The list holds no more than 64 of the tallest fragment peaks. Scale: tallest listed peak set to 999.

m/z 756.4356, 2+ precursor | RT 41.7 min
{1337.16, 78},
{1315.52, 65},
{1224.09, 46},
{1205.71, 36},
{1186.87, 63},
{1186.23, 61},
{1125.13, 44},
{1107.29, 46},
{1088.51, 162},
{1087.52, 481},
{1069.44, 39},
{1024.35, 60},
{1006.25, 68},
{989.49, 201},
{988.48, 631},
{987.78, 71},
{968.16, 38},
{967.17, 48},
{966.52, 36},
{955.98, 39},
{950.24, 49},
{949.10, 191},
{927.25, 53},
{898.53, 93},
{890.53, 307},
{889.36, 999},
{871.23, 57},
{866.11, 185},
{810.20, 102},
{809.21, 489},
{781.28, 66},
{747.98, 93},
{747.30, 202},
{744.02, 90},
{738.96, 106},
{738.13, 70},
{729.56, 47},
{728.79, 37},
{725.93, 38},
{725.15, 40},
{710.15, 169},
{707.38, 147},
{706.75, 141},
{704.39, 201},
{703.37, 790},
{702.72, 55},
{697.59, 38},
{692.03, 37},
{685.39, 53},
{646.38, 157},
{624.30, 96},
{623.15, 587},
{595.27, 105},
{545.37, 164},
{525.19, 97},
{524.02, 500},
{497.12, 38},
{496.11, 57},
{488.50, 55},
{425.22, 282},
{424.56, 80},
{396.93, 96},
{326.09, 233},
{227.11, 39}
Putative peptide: VPEVVVWGTGTVLR (99%)
Theoretical neutral mass: 1510.8508 Da; Error: +3.9 ppm; Intensity explained: 74%; Bonds covered: 10 of 13; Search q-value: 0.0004; Source protein: GDP-L-fucose synthase (fcl, A0A2T5IQ35); Organism: Trichococcus patagoniensis; Precursor neutral mass: 1510.857 Da; Residues the ladder does not order: T11-R14
Peak assignments:
545.37	y5
646.38	y6
703.37	y7
889.36	y8
988.48	y9
1087.52	y10
1315.52	y12
707.38	y13 2+
326.09	b3
425.22	b4
524.02	b5
623.15	b6
809.21	b7
1024.35	b10
685.39	y7-H2O
1069.44	y10-H2O
496.11	a5
595.27	a6
781.28	a7
747.30	p-H2O 2+
525.19	b5 isotope
624.30	b6 isotope
704.39	y7 isotope
810.20	b7 isotope
890.53	y8 isotope
989.49	y9 isotope
1088.51	y10 isotope

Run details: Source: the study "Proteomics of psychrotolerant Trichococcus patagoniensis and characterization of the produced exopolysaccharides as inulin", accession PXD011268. Species of origin: Trichococcus patagoniensis. Sample details: strain: DSM 18806T; material: cells; treatment: growth at 0 °C; extract: French press lysate, in-gel tryptic digest; fraction: gel slice c. Digestion: trypsin. Fragmentation: CID; instrument: LTQ Orbitrap. Fragment tolerance: 0.5 m/z.